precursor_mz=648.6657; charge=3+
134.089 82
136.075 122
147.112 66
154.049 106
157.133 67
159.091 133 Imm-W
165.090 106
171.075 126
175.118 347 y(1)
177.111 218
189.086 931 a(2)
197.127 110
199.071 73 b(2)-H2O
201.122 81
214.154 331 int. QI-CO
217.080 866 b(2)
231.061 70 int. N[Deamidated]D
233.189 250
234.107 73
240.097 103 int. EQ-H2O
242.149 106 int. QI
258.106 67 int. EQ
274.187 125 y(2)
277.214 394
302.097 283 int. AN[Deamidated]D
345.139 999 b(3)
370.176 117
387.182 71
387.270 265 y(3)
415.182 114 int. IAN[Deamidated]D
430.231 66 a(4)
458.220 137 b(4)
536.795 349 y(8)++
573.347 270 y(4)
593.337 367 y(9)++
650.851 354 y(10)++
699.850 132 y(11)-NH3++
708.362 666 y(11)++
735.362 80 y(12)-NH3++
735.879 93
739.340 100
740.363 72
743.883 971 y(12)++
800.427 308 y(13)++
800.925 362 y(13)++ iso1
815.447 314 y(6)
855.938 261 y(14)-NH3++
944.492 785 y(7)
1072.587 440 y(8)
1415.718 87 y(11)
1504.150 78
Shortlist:
1. SEQIAN[Deamidated]DIKENQWLVR, probability 99%
Theoretical neutral mass: 1942.9749 Da
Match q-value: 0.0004
Protein match: N-terminal acetyltransferase A complex subunit NAT1 (NAT1, P12945)
Position in protein: 533-548
Species: Saccharomyces cerevisiae

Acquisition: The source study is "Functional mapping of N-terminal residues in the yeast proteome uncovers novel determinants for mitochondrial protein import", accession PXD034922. Organism: Saccharomyces cerevisiae. The sample: strain: BY4741; material: cells; genotype: ARD1-protein A tagged; treatment: bait Ard1p (NatA); extract: IgG affinity purification of translating ribosomes (sel-TRAP). The protein sample was treated with trypsin for digestion. Fragmentation: HCD; instrument: Q Exactive.